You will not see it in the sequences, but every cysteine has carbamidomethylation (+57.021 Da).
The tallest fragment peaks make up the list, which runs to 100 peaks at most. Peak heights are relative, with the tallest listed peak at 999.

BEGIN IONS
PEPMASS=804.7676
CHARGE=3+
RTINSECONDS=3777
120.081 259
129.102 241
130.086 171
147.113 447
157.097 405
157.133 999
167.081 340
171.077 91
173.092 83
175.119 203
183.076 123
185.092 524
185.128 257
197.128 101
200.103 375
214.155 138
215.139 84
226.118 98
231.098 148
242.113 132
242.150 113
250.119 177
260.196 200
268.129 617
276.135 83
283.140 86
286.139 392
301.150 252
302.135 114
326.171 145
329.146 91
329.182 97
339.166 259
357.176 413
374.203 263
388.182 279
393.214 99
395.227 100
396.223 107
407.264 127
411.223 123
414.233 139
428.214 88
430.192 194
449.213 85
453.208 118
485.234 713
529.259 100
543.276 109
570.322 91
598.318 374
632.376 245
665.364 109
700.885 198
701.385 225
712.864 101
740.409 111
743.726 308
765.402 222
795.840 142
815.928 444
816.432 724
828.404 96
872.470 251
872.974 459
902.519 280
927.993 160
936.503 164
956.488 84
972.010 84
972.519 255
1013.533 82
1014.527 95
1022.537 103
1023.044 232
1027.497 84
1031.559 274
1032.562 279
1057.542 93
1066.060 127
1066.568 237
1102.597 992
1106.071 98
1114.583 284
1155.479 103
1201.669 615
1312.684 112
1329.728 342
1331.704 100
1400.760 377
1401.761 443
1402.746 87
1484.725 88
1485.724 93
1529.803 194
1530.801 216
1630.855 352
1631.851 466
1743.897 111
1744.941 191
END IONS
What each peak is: 147.11: y(1), 260.20: y(2), 407.26: y(3), 632.38: y(6), 902.52: y(8), 1031.56: y(9), 1102.60: y(10), 1201.67: y(11), 1329.73: y(12), 665.36: y(12)++, 1400.76: y(13), 700.89: y(13)++, 1529.80: y(14), 765.40: y(14)++, 1630.86: y(15), 815.93: y(15)++, 872.47: y(16)++, 936.50: y(17)++, 972.01: y(18)++, 1022.54: y(19)++, 1066.06: y(20)++, 1114.58: y(21)++, 185.13: b(2), 129.10: y(1)-H2O, 130.09: y(1)-NH3, 1014.53: y(9)-NH3, 1312.68: y(12)-NH3, 927.99: y(17)-NH3++, 1057.54: y(20)-NH3++, 1106.07: y(21)-NH3++, 157.13: a(2), 226.12: internal PGA, 268.13: internal PST-H2O, 276.14: internal GAF, 283.14: internal TAQ-H2O, 286.14: internal PST, 301.15: internal TAQ, 302.14: internal TEA, 329.15: internal EAQ, 357.18: internal PSTA, 388.18: internal STAQ, 414.23: internal TAQI, 428.21: internal EAQV, 430.19: internal TEAQ, 485.23: internal PSTAQ, 598.32: internal PSTAQI, 120.08: F immonium, 701.39: y(13)++ M+1, 816.43: y(15)++ M+1, 872.97: y(16)++ M+1, 1023.04: y(19)++ M+1, 1032.56: y(9) M+1, 1066.57: y(20)++ M+1, 1401.76: y(13) M+1, 1530.80: y(14) M+1, 1631.85: y(15) M+1
Possible identities:
- ALPSTAQITEAQVAENRPGAFIK (99%)
Calculated mass: 2411.2809 Da
Mass error: +0.0 ppm
Matched intensity: 70%
Bonds covered: 18 of 22
Neutral mass: 2411.281 Da

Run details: Source species: Homo sapiens. Recorded for this sample: clinical group: histologically normal; time: adult; material: testis; extract: basic reversed-phase peptide fractionation; method: basic reversed-phase fractionation, LTQ Orbitrap Elite; fraction: 13. The digest was prepared with trypsin. The fragments were produced by HCD.